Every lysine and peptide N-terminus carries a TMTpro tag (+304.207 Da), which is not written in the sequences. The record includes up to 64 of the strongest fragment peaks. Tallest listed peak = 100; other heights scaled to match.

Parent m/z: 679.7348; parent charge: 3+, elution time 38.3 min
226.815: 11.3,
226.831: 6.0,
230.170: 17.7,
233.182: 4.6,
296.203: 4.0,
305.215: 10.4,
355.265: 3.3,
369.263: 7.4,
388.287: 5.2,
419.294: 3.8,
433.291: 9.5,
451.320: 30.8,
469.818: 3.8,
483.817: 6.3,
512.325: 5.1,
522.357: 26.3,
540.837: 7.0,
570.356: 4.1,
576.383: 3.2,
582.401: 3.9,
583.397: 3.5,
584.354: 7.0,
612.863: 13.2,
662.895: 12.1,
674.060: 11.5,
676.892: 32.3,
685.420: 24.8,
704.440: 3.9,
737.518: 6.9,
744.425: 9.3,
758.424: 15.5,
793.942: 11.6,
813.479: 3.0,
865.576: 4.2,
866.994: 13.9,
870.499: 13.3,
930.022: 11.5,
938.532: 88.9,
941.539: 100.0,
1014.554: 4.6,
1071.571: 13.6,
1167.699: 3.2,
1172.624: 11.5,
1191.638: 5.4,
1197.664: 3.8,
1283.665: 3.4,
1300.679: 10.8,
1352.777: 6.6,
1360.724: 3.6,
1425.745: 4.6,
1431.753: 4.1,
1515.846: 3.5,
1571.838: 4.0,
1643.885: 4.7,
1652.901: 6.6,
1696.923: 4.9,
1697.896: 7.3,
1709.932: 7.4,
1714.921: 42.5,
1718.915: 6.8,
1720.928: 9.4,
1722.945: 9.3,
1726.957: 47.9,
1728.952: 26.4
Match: KQTGGSGQYAK
Confidence: confident, 99%
Modifications: only the fixed ones | Calculated mass: 2036.1836 Da | Mass error: -0.5 ppm | Backbone bonds with an ion: 10 of 10 | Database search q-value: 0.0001 | Organism: Bdellovibrio bacteriovorus | Observed mass: 2036.183 Da
Fragment matches: 451.320: y1 | 522.357: y2 | 685.420: y3 | 813.479: y4 | 870.499: y5 | 1014.554: y7 | 1071.571: y8 | 1172.624: y9 | 1300.679: y10 | 737.518: b1 | 369.263: b1++ | 865.576: b2 | 433.291: b2++ | 483.817: b3++ | 512.325: b4++ | 540.837: b5++ | 1167.699: b6 | 584.354: b6++ | 612.863: b7++ | 1352.777: b8 | 676.892: b8++ | 1515.846: b9 | 758.424: b9++ | 793.942: b10++ | 1283.665: y10-NH3 | 674.060: p-NH3+++ | 305.215: cleaved tag

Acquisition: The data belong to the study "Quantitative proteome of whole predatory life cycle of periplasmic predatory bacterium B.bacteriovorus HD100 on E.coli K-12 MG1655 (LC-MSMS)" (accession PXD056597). Species: Bdellovibrio bacteriovorus HD100. Conditions of this sample: strain: HD100 and K-12 MG1655; material: cell pellet; genotype: wild type; medium: Ca/HEPES buffer. Proteins were cut into peptides with trypsin. Mass spectrometer used: Orbitrap Fusion Lumos.